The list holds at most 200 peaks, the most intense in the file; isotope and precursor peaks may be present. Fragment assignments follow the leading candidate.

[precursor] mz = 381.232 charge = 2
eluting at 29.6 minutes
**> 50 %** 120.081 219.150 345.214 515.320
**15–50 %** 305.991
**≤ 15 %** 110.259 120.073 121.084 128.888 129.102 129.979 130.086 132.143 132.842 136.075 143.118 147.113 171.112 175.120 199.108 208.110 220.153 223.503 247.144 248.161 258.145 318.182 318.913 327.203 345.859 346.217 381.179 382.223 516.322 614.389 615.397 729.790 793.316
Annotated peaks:
m/z 147.11: y(1) +K
m/z 248.16: y(2) +T
m/z 345.21: y(3) +P
m/z 515.32: y(5) +AV
m/z 614.39: y(6) +V
m/z 247.14: b(2) +FV
m/z 318.18: b(3) +A
m/z 129.10: y(1)-H2O
m/z 130.09: y(1)-NH3
m/z 327.20: y(3)-H2O
m/z 219.15: a(2)
m/z 143.12: int VA-CO
m/z 171.11: int VA
m/z 199.11: int PT
m/z 120.08: Imm-F
m/z 121.08: Imm-F isotope
m/z 220.15: a(2) isotope
m/z 346.22: y(3) isotope
m/z 516.32: y(5) isotope
m/z 615.40: y(6) isotope
Match: FVAVPTK, 99%
Chemical formula: C37H60N8O9
Calculated mass: 760.4483 Da
Bond coverage: 6 of 6
From protein: SUMO-conjugating enzyme UBC9 (UBE2I, P63279)
Precursor neutral mass: 760.449 Da
Order not fixed by the main ion series: none

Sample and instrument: Source organism: Homo sapiens. Method used for fragmentation: HCD.